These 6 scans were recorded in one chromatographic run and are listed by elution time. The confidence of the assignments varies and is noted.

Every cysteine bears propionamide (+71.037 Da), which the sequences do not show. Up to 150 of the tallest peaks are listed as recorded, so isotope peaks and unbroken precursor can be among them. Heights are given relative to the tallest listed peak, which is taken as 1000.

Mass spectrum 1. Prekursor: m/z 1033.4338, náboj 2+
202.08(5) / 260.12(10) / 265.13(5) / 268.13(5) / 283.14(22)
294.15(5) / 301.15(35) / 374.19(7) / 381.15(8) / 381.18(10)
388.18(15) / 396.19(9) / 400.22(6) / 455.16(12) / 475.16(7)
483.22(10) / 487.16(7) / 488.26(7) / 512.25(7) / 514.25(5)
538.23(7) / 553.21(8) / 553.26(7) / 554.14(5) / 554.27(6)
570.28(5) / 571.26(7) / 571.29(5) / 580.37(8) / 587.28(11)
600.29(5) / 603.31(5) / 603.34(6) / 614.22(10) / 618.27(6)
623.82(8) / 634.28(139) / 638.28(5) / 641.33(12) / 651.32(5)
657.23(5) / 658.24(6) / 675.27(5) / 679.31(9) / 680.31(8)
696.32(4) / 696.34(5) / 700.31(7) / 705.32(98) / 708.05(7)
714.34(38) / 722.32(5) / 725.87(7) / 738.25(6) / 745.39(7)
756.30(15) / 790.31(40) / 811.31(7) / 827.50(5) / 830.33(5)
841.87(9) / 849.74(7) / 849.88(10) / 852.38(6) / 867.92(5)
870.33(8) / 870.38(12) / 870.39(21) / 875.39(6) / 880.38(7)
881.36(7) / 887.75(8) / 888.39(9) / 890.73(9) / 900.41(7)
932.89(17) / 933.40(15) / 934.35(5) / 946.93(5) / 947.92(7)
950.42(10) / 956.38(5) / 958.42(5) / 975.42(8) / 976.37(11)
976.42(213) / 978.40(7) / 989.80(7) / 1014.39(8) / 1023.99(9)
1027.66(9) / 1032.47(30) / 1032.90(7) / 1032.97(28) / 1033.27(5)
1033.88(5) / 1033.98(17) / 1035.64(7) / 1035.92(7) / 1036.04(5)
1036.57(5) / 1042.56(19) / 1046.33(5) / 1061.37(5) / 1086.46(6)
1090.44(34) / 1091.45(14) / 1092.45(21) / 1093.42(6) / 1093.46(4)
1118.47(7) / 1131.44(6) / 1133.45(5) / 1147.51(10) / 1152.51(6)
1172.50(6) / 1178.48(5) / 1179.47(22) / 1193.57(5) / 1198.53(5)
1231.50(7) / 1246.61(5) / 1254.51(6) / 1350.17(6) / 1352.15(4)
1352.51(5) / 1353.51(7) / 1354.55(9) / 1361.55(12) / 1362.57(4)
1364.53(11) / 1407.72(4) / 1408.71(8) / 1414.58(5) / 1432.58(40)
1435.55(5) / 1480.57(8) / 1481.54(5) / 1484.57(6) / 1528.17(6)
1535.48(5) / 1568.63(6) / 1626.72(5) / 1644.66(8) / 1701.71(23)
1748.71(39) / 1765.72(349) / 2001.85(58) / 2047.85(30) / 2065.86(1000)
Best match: NSVPTSQCSDPCAPNEM[Oxidation]K, probability 0.90
Fragment assignments:
294.15,y2
634.28,y5
705.32,y6
976.42,y8
1178.48,y10
1352.51,y11
1480.57,y12
1765.72,y15
932.89,y16 2+
202.08,b2
301.15,b3
714.34,b7
888.39,b8
975.42,b9
1090.44,b10
1361.55,b12
1432.58,b13
641.33,y6-CH4SO
958.42,y8-H2O
1701.71,y15-CH4SO
1748.71,y15-NH3
283.14,b3-H2O
381.18,b4-NH3
696.34,b7-H2O
870.38,b8-H2O
1414.58,b13-H2O
2065.86,prec
675.27,internal-PTSQCS
933.40,y16 2+ 13C
1091.45,b10 13C
1353.51,y11 13C

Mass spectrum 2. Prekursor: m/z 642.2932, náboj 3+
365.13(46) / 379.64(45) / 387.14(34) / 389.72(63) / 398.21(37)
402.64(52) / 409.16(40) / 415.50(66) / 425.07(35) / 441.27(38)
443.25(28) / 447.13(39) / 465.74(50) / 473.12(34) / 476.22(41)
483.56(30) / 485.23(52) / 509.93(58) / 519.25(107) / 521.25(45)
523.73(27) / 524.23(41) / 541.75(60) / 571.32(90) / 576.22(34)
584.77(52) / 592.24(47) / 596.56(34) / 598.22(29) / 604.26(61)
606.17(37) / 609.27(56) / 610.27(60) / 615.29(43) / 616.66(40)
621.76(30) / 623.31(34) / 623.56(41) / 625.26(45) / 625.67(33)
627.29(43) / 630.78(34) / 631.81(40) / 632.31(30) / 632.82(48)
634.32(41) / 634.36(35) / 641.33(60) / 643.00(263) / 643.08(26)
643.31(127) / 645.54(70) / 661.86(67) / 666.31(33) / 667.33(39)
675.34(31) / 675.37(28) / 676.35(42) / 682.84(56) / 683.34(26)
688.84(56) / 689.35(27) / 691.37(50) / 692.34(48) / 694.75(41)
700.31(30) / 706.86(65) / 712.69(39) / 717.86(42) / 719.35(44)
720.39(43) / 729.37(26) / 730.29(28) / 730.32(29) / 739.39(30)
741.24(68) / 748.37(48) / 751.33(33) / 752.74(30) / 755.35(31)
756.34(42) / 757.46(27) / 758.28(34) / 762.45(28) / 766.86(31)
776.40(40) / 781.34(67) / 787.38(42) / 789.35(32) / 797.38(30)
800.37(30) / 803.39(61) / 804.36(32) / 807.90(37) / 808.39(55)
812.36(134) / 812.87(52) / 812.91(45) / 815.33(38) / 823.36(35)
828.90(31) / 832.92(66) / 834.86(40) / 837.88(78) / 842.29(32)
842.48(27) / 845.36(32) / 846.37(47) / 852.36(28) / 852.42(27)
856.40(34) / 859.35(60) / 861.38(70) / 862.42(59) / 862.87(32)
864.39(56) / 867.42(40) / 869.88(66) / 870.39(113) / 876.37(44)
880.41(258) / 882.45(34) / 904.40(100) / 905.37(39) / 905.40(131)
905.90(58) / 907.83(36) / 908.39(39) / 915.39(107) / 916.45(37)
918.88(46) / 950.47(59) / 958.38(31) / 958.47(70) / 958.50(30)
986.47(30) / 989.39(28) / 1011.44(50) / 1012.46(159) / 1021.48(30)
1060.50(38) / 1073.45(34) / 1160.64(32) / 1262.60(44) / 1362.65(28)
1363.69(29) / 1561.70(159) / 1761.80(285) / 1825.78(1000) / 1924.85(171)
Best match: VSDNM[Oxidation]THLMVDFSQER, probability 0.80; alternatively VSDNMTHLM[Oxidation]VDFSQER, probability 0.10
Positional isomers that this scan does not fully resolve.
Fragment assignments under the best match:
519.25,y4
666.31,y5
781.34,y6
880.41,y7
1011.44,y8
1362.65,y11
755.35,y12 2+
812.36,y13 2+
869.88,y14 2+
1825.78,y15
862.42,y7-H2O
837.88,y14-CH4SO 2+
861.38,y14-NH3 2+
904.40,y15-H2O 2+
621.76,b11-NH3 2+
1924.85,prec
812.87,y13 2+ 13C

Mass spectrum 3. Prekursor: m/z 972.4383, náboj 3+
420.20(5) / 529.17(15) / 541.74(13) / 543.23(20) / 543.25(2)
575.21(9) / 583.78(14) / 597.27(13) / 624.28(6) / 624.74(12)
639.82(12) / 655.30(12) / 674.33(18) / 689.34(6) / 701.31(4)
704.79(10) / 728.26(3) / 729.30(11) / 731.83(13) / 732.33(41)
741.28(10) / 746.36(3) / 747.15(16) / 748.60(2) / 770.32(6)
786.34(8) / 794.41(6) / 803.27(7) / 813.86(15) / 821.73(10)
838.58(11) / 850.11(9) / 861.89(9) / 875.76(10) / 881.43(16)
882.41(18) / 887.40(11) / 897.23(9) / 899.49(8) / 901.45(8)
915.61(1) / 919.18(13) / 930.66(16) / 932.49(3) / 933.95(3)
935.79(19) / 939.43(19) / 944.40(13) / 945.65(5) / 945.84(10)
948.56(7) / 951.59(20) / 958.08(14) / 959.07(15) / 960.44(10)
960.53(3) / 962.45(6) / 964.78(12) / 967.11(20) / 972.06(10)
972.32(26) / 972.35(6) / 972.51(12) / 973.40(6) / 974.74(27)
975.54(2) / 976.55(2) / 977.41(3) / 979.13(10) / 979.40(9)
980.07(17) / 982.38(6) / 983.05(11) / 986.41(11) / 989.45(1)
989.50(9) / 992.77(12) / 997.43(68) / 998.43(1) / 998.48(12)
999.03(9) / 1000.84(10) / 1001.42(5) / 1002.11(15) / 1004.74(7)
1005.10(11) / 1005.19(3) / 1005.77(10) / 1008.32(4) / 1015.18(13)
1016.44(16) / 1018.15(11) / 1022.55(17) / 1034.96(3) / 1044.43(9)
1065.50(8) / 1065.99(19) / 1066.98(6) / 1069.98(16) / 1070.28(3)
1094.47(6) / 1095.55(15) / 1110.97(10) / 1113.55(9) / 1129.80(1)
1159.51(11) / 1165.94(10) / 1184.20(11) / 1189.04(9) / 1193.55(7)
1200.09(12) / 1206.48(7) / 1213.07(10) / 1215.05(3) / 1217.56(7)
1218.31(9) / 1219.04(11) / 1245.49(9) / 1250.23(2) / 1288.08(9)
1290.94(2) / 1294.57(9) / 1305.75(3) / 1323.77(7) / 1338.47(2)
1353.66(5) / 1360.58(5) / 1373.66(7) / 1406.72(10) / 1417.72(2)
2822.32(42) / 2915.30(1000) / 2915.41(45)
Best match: SPSPCWGPNPVPYPGDLGCHESSPHR, probability 0.60
Fragment assignments:
597.27,y10 2+
731.83,y13 2+
861.89,y15 2+
1065.50,y19 2+
543.23,b5
729.30,b6
786.34,b7
997.43,b9
1094.47,b10
1193.55,b11
979.40,b9-H2O
701.31,a6
2915.30,prec
998.43,b9 13C

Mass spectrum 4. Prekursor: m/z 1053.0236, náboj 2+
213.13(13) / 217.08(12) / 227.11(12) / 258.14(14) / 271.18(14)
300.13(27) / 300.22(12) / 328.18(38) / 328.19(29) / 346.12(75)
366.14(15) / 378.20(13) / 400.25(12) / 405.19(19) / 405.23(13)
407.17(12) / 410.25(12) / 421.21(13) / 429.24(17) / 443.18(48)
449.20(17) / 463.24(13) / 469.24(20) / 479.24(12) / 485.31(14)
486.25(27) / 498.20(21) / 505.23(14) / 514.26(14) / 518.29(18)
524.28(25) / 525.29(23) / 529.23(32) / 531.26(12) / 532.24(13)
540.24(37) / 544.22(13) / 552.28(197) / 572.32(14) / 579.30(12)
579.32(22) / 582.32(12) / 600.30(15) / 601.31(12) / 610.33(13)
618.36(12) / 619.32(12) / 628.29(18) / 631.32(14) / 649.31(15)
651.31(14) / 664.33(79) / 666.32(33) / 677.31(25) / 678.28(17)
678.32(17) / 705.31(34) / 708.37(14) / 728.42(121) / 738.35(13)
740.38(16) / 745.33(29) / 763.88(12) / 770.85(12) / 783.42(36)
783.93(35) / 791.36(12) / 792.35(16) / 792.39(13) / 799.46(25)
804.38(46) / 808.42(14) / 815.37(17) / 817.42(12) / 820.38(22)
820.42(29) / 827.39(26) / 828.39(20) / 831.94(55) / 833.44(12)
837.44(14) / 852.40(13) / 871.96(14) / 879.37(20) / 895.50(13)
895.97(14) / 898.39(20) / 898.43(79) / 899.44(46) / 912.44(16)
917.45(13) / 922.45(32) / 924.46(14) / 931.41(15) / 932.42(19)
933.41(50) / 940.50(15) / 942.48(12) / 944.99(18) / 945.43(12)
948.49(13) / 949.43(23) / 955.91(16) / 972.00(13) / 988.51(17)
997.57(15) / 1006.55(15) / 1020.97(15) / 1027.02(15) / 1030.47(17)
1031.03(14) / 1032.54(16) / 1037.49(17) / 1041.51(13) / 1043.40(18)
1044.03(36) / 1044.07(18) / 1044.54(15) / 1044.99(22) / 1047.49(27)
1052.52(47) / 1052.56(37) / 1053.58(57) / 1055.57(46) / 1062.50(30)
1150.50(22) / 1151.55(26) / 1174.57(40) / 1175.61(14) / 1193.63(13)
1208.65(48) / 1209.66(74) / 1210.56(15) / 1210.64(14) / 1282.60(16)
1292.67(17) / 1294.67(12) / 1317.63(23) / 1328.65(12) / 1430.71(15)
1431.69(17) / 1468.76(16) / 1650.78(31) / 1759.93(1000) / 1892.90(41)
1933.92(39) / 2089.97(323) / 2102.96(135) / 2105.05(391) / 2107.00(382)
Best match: [Acetyl]-SSEPPPPYPGGPTAPLLEEK, probability 0.99
Fragment assignments:
405.19,y3
518.29,y4
728.42,y6
799.46,y7
997.57,y9
1208.65,y12
1468.76,y14
783.42,y15 2+
831.94,y16 2+
1759.93,y17
944.99,y18 2+
988.51,y19 2+
217.08,b2
346.12,b3
443.18,b4
540.24,b5
258.14,y2-H2O
871.96,y17-NH3 2+
1044.03,prec-H2O 2+
2105.05,prec
421.21,internal-EPPP
552.28,internal-PPPPY
582.32,internal-PLLEE
1044.54,prec-H2O 2+ 13C

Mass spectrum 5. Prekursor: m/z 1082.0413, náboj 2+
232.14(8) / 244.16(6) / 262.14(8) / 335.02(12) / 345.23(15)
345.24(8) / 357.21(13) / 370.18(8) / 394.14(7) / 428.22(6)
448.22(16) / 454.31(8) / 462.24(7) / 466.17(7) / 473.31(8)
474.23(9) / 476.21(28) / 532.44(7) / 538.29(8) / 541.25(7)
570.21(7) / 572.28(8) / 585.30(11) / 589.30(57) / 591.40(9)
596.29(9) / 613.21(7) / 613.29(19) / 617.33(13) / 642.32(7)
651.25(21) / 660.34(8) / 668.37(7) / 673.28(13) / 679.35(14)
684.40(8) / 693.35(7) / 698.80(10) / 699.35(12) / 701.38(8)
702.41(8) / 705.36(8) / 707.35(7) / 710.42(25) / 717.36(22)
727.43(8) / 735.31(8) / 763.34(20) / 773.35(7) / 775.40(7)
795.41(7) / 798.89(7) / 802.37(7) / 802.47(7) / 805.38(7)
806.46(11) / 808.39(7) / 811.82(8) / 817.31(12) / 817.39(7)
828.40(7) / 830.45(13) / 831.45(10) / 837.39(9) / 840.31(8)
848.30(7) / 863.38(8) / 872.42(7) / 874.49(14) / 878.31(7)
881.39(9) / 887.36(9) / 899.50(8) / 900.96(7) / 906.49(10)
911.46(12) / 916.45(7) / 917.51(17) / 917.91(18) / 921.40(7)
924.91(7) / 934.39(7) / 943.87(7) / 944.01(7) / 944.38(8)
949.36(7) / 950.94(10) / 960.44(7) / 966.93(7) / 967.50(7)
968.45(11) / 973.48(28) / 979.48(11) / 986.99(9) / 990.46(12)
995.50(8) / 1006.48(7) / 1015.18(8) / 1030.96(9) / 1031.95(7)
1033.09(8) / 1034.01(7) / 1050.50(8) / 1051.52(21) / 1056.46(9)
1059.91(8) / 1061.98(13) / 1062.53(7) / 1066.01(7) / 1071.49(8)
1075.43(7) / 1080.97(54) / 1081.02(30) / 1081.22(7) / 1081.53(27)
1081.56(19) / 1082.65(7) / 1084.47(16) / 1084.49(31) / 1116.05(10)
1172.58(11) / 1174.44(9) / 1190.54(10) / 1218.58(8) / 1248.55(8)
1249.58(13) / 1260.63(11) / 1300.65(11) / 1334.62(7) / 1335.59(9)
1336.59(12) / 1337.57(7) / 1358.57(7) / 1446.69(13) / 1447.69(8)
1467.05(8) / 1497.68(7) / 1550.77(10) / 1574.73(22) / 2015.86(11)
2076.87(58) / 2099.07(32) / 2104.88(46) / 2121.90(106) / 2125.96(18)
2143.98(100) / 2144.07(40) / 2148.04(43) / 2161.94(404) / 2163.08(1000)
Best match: TNM[Oxidation]LLQLDGSTPICEDIGR, probability 0.90
Fragment assignments:
232.14,y2
345.23,y3
763.34,y6
973.48,y8
1218.58,y11
1446.69,y13
900.96,y16 2+
476.21,b4
589.30,b5
717.36,b6
830.45,b7
1574.73,b14
572.28,b5-NH3
699.35,b6-H2O
1172.58,b11-H2O
448.22,a4
831.45,b7 13C
1447.69,y13 13C

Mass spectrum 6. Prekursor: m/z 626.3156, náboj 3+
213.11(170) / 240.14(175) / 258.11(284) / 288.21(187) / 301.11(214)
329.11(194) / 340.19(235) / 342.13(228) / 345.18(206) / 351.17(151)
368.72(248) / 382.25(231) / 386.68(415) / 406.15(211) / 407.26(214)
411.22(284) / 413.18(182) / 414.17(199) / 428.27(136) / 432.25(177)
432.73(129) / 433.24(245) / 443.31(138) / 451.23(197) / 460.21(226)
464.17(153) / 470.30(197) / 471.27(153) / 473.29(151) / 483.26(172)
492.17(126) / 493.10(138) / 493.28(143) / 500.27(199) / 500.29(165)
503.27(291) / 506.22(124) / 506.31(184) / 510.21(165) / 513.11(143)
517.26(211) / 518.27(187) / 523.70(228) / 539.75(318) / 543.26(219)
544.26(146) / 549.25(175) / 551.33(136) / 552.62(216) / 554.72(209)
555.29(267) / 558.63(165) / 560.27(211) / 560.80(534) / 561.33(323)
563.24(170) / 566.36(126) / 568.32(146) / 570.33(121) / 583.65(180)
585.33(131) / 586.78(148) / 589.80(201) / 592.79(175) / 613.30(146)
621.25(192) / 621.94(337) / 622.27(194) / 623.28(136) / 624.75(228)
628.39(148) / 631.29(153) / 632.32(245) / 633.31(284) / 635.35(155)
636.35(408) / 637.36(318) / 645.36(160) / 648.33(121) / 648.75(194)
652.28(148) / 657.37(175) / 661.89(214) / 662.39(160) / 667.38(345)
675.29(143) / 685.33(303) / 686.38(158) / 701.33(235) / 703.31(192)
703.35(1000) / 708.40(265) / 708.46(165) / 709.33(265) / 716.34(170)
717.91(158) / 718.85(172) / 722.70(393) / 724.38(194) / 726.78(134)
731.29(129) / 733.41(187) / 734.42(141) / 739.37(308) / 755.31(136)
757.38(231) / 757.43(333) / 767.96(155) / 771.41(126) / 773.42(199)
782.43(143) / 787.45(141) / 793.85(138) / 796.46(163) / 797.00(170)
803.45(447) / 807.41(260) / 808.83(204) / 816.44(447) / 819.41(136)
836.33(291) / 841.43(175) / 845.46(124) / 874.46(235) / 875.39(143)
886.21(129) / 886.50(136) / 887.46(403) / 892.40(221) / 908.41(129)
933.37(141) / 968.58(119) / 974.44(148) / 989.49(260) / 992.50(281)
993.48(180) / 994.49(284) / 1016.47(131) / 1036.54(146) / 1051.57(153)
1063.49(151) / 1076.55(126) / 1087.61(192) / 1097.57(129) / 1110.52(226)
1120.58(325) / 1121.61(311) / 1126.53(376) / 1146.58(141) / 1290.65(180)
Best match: EGQETLVKEEVEAFLR, probability 0.90
Fragment assignments:
288.21,y2
506.31,y4
635.35,y5
734.42,y6
992.50,y8
1120.58,y9
560.80,y9 2+
874.46,y15 2+
757.38,b7
845.46,y7-H2O
708.40,y12-H2O 2+
773.42,y13-NH3 2+
739.37,b7-H2O
1126.53,b10-NH3
613.30,b11-NH3 2+

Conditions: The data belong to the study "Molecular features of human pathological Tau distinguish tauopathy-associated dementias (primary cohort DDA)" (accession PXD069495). Sample species: Homo sapiens. The sample: material: cerebral cortex; clinical group: chronic traumatic encephalopathy; extract: sarkosyl-insoluble fraction. The protease used was trypsin. Instrument for these spectra: timsTOF Pro.